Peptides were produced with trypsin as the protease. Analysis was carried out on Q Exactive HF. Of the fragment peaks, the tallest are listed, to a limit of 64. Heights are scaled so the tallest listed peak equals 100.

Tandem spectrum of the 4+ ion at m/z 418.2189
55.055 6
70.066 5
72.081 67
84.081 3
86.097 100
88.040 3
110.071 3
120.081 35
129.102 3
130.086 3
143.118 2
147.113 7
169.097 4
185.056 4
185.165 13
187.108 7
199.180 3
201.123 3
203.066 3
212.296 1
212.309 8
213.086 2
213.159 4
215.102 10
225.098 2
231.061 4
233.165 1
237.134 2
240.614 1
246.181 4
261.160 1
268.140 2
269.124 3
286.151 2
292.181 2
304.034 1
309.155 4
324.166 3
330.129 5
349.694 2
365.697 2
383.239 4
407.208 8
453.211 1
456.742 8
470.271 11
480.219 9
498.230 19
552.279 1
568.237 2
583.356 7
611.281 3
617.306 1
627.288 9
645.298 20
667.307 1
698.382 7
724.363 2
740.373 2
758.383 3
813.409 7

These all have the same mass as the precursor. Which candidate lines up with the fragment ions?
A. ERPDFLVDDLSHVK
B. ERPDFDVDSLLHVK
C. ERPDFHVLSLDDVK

A - ERPDFLVDDLSHVK. Series b and y, matched ions: 15 for A, 6 for B and 5 for C.

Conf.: confident, 99%
Assigned peaks: 147.11 y1; 246.18 y2; 383.24 y3; 470.27 y4; 583.36 y5; 292.18 y5^2; 698.38 y6; 349.69 y6^2; 813.41 y7; 407.21 y7^2; 456.74 y8^2; 286.15 b2; 498.23 b4; 645.30 b5; 758.38 b6; 129.10 y1-18; 130.09 y1-17; 268.14 b2-18; 269.12 b2-17; 480.22 b4-18; 240.61 b4-18^2; 627.29 b5-18; 740.37 b6-18; 617.31 a5; 185.17 int. LV-28; 187.11 int. VD-28; 201.12 int. LS; 203.07 int. DD-28; 213.09 int. PD; 213.16 int. LV; 215.10 int. VD; 225.10 int. SH; 231.06 int. DD; 233.17 int. FL-28; 237.13 int. HV; 261.16 int. FL; 324.17 int. SHV; 330.13 int. VDD; 453.21 int. DLSH; 70.07 immonium P; 72.08 immonium V; 84.08 immonium K-17; 86.10 immonium L/I; 88.04 immonium D; 110.07 immonium H; 120.08 immonium F